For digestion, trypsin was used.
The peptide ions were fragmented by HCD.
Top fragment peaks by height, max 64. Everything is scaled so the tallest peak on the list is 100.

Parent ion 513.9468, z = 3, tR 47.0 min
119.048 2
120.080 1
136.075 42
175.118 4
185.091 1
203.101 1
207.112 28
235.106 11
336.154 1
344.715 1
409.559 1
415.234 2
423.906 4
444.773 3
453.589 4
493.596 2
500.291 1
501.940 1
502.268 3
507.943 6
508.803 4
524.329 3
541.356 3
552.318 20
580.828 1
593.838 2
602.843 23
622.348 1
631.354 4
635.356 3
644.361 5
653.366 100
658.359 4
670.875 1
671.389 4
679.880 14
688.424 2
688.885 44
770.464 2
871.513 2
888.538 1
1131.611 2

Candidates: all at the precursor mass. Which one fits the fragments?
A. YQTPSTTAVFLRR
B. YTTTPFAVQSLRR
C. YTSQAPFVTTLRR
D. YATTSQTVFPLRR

D
Totals of matched b and y ions: 2 for A, 2 for B, 2 for C and 13 for D.

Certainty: firm
Assignments:
120.08 F immonium
136.08 Y immonium
175.12 y1
185.09 internal-TT-H2O
203.10 internal-TT
207.11 a2
235.11 b2
336.15 b3
344.72 y5++
444.77 y7++
500.29 y8-NH3++
507.94 parent-H2O+++
508.80 y8++
524.33 y4-NH3
541.36 y4
552.32 y9++
593.84 y10-H2O++
602.84 y10++
644.36 y11-H2O++
653.37 y11++
679.88 y12-H2O++
688.42 y5
688.89 y12++
770.46 y6-NH3
871.51 y7-NH3
888.54 y7